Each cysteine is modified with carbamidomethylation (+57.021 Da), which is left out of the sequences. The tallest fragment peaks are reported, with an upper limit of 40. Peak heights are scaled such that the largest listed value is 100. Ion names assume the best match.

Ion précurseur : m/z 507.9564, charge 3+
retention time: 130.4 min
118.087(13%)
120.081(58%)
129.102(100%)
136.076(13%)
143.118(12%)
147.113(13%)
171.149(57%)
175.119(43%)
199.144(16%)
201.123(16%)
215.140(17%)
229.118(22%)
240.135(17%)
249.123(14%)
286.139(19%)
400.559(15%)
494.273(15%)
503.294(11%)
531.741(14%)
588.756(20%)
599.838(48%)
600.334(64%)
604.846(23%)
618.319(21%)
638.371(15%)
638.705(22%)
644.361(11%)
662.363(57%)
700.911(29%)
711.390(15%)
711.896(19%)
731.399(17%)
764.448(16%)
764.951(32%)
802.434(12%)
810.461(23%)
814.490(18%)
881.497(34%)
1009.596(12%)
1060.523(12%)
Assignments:
y1 175.119
y5 711.390
y6 810.461
y7 881.497
y8 1009.596
y10++ 604.846
y11++ 662.363
y12++ 711.896
b2 199.144
a2 171.149
internal VDA 286.139
Imm-F 120.081
Matches:
1) VVDAQKAVNFFKR [99%]
Modified residues: none
Chemical formula: C70H112N20O18
Share of listed intensity explained: 37%
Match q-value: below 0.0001
From protein: Fibrinogen-binding protein (EIH03_15815, A0AB37XPR2)
Position in protein: 52-64
Protein's organism: Staphylococcus aureus
Order not fixed by the main ion series: A4-Q5, N9-K12

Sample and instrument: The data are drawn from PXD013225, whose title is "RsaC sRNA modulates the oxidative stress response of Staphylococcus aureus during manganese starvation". Sample species: Staphylococcus aureus. enzyme=trypsin.